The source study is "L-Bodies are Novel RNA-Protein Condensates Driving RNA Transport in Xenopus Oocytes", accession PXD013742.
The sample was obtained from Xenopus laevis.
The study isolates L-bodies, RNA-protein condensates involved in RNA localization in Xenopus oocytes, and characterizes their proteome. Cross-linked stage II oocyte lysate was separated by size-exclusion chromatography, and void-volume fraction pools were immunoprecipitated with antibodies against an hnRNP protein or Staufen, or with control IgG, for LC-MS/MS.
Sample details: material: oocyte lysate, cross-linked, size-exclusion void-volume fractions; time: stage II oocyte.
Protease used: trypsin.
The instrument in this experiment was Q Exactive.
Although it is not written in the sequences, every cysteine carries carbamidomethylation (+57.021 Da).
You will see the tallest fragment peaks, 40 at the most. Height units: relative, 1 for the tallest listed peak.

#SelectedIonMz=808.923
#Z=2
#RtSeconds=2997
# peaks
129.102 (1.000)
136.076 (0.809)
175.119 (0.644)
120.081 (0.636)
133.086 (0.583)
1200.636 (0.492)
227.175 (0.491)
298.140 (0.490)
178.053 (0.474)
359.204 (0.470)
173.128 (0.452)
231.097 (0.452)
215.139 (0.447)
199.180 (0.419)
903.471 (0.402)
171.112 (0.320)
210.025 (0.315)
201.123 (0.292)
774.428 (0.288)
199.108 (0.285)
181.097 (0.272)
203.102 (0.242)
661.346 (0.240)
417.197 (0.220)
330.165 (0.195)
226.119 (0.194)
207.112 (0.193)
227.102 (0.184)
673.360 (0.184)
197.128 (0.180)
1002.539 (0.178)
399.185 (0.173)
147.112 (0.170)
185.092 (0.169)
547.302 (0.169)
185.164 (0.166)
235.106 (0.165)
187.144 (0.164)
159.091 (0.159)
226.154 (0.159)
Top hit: DSITPTVELNGLAMR (prob. 0.99)
Calculated mass: 1615.8240 Da
Intensity explained: 26%
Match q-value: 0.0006
Order not fixed by the main ion series: D1-T4, P5-T6, G11-M14
Ion assignments:
* 175.119 = y1
* 298.140 = b3-18
* 330.165 = TVE internal
* 399.185 = b4-18
* 417.197 = b4
* 547.302 = y5
* 661.346 = y6
* 774.428 = y7
* 903.471 = y8
* 1002.539 = y9
* 1200.636 = y11